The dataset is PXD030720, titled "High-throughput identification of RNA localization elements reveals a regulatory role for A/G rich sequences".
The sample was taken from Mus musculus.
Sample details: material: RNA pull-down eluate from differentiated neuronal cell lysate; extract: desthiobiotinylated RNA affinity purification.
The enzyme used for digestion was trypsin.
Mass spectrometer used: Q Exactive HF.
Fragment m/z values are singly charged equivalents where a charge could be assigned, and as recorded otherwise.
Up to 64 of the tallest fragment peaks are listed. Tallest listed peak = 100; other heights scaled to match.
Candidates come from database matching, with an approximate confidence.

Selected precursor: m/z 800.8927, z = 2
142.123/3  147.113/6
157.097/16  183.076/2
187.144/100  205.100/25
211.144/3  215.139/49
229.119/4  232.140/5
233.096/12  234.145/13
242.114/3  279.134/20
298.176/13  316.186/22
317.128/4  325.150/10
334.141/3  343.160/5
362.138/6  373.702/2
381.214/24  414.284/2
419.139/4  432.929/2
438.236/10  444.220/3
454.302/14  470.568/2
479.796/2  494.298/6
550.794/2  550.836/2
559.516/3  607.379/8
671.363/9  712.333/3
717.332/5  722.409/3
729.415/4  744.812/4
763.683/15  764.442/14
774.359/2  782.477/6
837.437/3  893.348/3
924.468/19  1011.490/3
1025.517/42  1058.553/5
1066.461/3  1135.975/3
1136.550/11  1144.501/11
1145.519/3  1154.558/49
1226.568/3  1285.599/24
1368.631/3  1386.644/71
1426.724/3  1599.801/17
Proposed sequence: TITMETSDDLLFSK [99%]
Chemical formula: C69H113N15O26S; Precursor mass error: +0.4 ppm; Share of listed intensity explained: 69%; Backbone bonds with an ion: 12 of 13; From protein: DnaJ heat shock protein family (Hsp40) member C13 (Dnajc13, D4AFX7); Position in protein: 1406-1419; Precursor neutral mass: 1599.771 Da; Order not fixed by the main ion series: T1-I2
Peak identities:
142.123/3 [?]  147.113/6 [y1]
157.097/16 [?]  183.076/2 [?]
187.144/100 [a2]  205.100/25 [internal TM-CO]
211.144/3 [?]  215.139/49 [b2]
229.119/4 [internal DL]  232.140/5 [?]
233.096/12 [internal TM]  234.145/13 [y2]
242.114/3 [?]  279.134/20 [?]
298.176/13 [b3-H2O]  316.186/22 [b3]
317.128/4 [?]  325.150/10 [?]
334.141/3 [?]  343.160/5 [?]
362.138/6 [internal TME]  373.702/2 [?]
381.214/24 [y3]  414.284/2 [?]
419.139/4 [internal TSDD]  432.929/2 [?]
438.236/10 [?]  444.220/3 [?]
454.302/14 [?]  470.568/2 [?]
479.796/2 [?]  494.298/6 [y4]
550.794/2 [?]  550.836/2 [?]
559.516/3 [?]  607.379/8 [y5]
671.363/9 [?]  712.333/3 [?]
717.332/5 [?]  722.409/3 [y6]
729.415/4 [?]  744.812/4 [?]
763.683/15 [?]  764.442/14 [?]
774.359/2 [?]  782.477/6 [?]
837.437/3 [y7]  893.348/3 [?]
924.468/19 [y8]  1011.490/3 [?]
1025.517/42 [y9]  1058.553/5 [?]
1066.461/3 [?]  1135.975/3 [?]
1136.550/11 [y10-H2O]  1144.501/11 [?]
1145.519/3 [?]  1154.558/49 [y10]
1226.568/3 [?]  1285.599/24 [y11]
1368.631/3 [y12-H2O]  1386.644/71 [y12]
1426.724/3 [?]  1599.801/17 [?]